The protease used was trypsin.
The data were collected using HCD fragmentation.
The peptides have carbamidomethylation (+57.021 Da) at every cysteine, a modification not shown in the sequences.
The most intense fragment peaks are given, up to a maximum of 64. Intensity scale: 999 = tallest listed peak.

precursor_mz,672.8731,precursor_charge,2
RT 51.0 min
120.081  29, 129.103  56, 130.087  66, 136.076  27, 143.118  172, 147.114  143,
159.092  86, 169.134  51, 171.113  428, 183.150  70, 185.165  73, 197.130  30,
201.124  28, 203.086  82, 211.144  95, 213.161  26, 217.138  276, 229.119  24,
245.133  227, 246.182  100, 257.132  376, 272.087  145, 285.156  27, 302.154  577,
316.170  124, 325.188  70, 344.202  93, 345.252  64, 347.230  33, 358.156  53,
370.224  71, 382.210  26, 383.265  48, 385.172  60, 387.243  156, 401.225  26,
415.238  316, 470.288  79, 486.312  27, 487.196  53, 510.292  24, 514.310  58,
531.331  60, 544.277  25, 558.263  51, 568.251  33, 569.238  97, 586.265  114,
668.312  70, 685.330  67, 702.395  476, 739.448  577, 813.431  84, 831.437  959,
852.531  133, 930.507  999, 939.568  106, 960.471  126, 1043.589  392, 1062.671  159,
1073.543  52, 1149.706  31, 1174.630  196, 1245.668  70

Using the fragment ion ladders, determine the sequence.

The precursor's neutral mass is 1343.732 Da, given m/z 672.8731 and charge 2+.

The y-ion series, read from the C-terminus, with a start of 19.018 (water plus a proton):
y1 147.114: +128.096 = K
y2 246.182: +99.068 = V
y3 345.252: +99.070 = V
y4 531.331: +186.079 = W
y6 702.395: +171.064 = possibly G + N
y7 831.437: +129.042 = a mass that would fit E
y8 930.507: +99.070 = V
y9 1043.589: +113.082 = L/I
y10 1174.630: +131.041 = M
y11 1245.668: +71.038 = A
From the final y ion to the full peptide (MH+): 99.07 = V

b series, read from the N-terminus, starting from a proton (1.007):
b2 171.113: +170.106 = possibly A + V, or G + L/I
b3 302.154: +131.041 = M
b4 415.238: +113.084 = L/I
b5 514.310: +99.072 = V

Sequence with mass gaps: VAMLV[129.042 Da][171.064 Da]WVVK. Each L may be isoleucine.

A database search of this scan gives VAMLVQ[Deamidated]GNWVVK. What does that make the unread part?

- Q[Deamidated]: calculated 129.043, observed 129.042
- GN: calculated 171.064, observed 171.064
Whole peptide: calculated 1343.727 Da, measured 1343.732.

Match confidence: 99%
Peak labels: 129.103 is y1-H2O, 130.087 is y1-NH3, 143.118 is a2, 147.114 is y1, 159.092 is imm. W, 171.113 is b2, 185.165 is internal LV-CO, 201.124 is internal VQ[Deamidated]-CO, 203.086 is internal AM, 213.161 is internal LV, 217.138 is internal ML-CO, 229.119 is internal VQ[Deamidated], 245.133 is internal ML, 246.182 is y2, 302.154 is b3, 316.170 is internal AML, 344.202 is internal MLV, 345.252 is y3, 387.243 is a4, 415.238 is b4, 486.312 is a5, 487.196 is internal Q[Deamidated]GNW, 514.310 is b5, 531.331 is y4, 702.395 is y6, 831.437 is y7, 930.507 is y8, 1043.589 is y9, 1174.630 is y10, 1245.668 is y11